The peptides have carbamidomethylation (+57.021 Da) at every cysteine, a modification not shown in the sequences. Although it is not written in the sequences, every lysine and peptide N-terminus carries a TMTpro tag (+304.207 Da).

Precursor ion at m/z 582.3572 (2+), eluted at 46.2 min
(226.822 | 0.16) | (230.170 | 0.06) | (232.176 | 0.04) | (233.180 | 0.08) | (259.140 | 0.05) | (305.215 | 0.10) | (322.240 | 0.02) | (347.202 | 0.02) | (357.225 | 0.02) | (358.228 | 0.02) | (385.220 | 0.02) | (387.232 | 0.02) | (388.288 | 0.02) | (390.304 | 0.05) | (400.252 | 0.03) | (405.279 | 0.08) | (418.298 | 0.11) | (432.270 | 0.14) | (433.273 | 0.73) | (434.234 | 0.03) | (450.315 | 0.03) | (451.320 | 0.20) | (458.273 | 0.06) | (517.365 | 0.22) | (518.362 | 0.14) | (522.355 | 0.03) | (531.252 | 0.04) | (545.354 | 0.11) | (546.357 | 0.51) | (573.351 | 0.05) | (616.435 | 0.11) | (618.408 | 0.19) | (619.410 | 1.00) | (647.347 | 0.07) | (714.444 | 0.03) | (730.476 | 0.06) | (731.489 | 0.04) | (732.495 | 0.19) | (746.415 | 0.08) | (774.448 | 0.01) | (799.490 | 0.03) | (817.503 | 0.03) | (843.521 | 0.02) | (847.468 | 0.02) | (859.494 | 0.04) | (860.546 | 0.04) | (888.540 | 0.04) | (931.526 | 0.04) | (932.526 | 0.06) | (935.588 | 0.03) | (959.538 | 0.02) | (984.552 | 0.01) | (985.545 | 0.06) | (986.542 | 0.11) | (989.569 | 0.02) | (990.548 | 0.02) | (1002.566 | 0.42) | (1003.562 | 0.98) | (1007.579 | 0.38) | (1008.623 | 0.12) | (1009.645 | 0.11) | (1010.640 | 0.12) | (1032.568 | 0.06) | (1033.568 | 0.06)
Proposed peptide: LVVNSATR
How sure: probable
PTMs: only the fixed ones; Calculated monoisotopic mass: 1162.6995 Da; Share of listed intensity explained: 14%; Order not shown by the fragments: T7-R8
What each peak is:
- y2-NH3, 259.140
- cleaved tag, 305.215
- y3, 347.202
- a1, 390.304
- b1, 418.298
- y4, 434.234
- b2, 517.365
- y5-NH3, 531.252
- p-H2O^2+, 573.351
- b3, 616.435
- y6, 647.347
- b4, 730.476
- y7, 746.415
- b5-H2O, 799.490
- b5, 817.503
- a6, 860.546
- b6, 888.540

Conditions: Cleavage enzyme: trypsin. Instrument used: Orbitrap Fusion Lumos.